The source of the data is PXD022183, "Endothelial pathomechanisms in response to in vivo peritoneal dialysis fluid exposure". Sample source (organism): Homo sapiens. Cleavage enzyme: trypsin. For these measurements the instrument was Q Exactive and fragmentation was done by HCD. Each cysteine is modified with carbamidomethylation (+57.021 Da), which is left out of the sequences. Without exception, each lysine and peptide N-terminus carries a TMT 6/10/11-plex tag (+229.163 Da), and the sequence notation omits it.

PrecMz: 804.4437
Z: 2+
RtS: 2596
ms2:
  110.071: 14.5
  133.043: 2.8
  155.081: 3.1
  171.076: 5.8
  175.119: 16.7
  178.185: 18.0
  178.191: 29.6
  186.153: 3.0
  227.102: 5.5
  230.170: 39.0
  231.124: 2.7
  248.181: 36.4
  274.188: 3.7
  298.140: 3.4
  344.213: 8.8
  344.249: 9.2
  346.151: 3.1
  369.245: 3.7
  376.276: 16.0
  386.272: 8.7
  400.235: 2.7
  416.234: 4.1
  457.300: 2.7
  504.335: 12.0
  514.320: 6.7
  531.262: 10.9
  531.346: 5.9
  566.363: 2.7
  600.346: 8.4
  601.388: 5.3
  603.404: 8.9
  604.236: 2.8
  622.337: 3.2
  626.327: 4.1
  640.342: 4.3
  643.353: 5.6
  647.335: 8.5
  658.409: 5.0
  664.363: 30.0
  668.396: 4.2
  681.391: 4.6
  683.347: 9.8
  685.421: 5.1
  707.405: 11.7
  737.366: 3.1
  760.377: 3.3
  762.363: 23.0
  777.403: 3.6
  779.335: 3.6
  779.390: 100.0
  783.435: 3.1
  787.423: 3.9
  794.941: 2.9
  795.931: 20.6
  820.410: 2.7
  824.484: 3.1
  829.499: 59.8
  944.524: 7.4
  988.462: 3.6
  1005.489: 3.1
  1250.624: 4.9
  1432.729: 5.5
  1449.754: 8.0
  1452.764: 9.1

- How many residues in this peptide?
  Its length is 9 residues.

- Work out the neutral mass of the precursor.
  Applying (m/z − 1.00728) × 2 yields 1606.873 Da.

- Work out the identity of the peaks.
  227.102 PE internal, 230.170 tag ion, 376.276 y1, 386.272 b1, 504.335 y2, 603.404 y3, 647.335 b3-NH3, 664.363 b3, 762.363 b4-NH3, 779.390 b4, 795.931 prec-NH3 2+, 829.499 y5, 944.524 y6, 988.462 b6-NH3, 1005.489 b6

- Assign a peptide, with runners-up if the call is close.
  RYDDPEVQK, probability 0.99

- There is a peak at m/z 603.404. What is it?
  The ion y3 accounts for m/z 603.404: the last 3 residues (VQK), charge 1+.

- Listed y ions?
  y1, y2, y3, y5 and y6.

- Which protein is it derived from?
  Stress-70 protein, mitochondrial (HSPA9, P38646), residues 127 to 135.